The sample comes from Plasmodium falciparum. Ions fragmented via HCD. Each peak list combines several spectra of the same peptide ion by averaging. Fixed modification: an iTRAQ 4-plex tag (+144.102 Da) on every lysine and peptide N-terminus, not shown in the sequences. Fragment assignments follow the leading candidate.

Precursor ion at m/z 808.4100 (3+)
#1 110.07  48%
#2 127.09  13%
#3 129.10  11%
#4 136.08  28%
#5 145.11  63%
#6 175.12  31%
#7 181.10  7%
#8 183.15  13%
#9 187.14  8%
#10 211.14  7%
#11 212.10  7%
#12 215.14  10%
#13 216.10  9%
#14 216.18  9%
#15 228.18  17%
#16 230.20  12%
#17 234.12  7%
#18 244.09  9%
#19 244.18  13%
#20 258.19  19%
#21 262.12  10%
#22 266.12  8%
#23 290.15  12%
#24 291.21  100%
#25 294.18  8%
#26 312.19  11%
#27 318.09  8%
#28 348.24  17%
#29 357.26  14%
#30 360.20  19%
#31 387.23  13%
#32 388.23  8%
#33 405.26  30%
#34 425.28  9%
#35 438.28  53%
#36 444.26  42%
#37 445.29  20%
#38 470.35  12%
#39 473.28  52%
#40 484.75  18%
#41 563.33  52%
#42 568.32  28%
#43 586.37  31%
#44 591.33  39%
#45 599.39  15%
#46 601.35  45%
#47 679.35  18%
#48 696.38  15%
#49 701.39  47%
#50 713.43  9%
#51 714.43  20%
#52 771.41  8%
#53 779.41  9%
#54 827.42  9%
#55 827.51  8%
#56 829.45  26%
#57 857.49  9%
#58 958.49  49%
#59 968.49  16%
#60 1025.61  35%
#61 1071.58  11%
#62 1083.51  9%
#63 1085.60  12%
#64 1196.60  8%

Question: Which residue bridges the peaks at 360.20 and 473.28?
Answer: Gap: 113.08 | Match: leucine or isoleucine (L/I) | Residue mass: 113.08

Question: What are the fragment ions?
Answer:
ion	m/z
y1	291.21
y2	405.26
y3	568.32
y4	696.38
b2	360.20
b3	473.28
b4	586.37
b5	701.39
b6	829.45
b7	958.49
b8	1071.58
y2-17	388.23
y4-17	679.35
y5-64	779.41
a3	445.29
Imm-Y	136.08
intact tag	145.11

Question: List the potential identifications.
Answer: TNILDQEIFTNFM(ox)QYNK
Estimated probability: 0.99
Could also be: none

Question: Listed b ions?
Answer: b2, b3, b4, b5, b6, b7 and b8.

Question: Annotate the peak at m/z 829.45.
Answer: The signal at m/z 829.45 is annotated b6: the first 6 residues (TNILDQ), charge 1+.